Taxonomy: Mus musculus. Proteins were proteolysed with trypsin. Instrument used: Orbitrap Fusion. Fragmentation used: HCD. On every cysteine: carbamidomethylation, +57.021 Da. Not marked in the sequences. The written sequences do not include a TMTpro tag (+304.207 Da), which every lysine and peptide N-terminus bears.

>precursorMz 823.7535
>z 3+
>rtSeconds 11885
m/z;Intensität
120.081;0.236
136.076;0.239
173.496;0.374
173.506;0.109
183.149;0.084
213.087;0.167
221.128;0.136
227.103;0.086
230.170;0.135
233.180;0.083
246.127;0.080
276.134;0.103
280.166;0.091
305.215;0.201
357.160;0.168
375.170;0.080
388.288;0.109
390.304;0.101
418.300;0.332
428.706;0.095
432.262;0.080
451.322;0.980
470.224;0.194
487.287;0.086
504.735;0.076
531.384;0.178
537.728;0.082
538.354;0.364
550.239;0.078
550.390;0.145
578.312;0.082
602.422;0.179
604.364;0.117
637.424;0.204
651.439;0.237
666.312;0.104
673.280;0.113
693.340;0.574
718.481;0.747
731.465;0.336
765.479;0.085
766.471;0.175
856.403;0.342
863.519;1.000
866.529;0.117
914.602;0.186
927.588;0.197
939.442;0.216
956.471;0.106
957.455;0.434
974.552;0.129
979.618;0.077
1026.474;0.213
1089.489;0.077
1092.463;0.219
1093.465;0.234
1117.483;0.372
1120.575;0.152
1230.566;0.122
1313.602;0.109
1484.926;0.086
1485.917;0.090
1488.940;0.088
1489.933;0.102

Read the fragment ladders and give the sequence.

The precursor at m/z 823.7535 with charge 3+ has a neutral mass of 2468.239 Da.

The y series is read from the C-terminus and starts from water plus a proton (19.018):
y1 451.322: +432.304 = K(+304.21)
y2 538.354: +87.032 = S
y3 651.439: +113.085 = L/I
y4 766.471: +115.032 = D
y5 863.519: +97.048 = P
Last y ion to whole peptide (MH+): 1605.73 = a gap, left open

b ions in order from the N-terminus, measured from a proton (1.007):
b ion 578.312: +577.305 = possibly C(+57.02) + L/I, or S + W, after taking off the terminal +304.21
b ion 693.340: +115.028 = D
b ion 856.403: +163.063 = Y
b ion 957.455: +101.052 = T
b ion 1117.483: +160.028 = C(+57.02)
b ion 1230.566: +113.083 = L/I

Joining the ladders at b 1230.566 and y 863.519: 376.17 = a gap, left open

Combined: {577.305}DYTCL{376.17}PDLSK. These steps give only the mass of each gap. L stands for leucine or isoleucine, which have the same mass.

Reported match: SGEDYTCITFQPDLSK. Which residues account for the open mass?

- (+304.21)-SGE: calculated 577.303, observed 577.305
- TFQ: calculated 376.175, observed 376.17
Calculated mass 2468.239 Da; observed 2468.239 Da.

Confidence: 0.99
Assigned peaks: 863.519 y5, 451.322 y1, 693.340 b4, 957.455 b6, 1117.483 b7, 538.354 y2, 856.403 b5, 136.076 immonium Y, 651.439 y3, 120.081 immonium F, 939.442 b6-H2O, 305.215 whole tag, 766.471 y4, 357.160 int. TCI-H2O, 213.087 int. PD, 974.552 y6-NH3, 1230.566 b8, 1313.602 b9-H2O, 276.134 int. FQ, 487.287 y6-H2O²⁺, 578.312 b3, 375.170 int. TCI, 432.262 y5²⁺, 1089.489 a7